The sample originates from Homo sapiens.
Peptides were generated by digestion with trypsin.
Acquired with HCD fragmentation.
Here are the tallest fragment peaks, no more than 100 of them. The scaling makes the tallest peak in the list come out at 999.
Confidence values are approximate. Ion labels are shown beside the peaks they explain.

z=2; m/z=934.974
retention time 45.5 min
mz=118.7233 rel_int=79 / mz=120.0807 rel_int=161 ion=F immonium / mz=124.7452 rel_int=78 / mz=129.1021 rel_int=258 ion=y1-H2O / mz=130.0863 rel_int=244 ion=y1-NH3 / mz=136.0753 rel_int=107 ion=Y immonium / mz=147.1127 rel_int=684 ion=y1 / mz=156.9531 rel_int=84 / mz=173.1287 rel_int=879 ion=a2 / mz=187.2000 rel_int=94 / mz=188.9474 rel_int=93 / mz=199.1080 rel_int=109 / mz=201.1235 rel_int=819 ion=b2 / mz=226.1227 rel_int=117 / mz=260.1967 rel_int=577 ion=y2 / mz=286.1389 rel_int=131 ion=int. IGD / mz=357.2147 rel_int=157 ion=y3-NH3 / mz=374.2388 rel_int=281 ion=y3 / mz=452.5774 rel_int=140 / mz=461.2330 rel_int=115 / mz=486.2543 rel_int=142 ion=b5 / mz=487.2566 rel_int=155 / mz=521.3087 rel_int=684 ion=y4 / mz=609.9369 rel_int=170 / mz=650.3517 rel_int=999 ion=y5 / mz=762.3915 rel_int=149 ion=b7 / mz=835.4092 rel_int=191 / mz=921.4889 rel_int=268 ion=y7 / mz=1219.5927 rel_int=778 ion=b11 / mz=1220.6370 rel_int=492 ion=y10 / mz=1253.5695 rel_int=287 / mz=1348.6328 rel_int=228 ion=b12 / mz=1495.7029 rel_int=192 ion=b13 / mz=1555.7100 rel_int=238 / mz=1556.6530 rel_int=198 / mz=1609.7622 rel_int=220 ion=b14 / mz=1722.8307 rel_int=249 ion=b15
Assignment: TVIGDYLGERDEFNIK
Match probability: 99%
Mods: none | Calculated monoisotopic mass: 1867.9316 Da | Backbone bonds with an ion: 10 of 15 | Protein: Cytohesin-3 (CYTH3, O43739) | Location: 114-129 | Species: Homo sapiens | Observed mass: 1867.933 Da | Order not fixed by the main ion series: T1-V2, I3-D5, G8-E9, R10-D11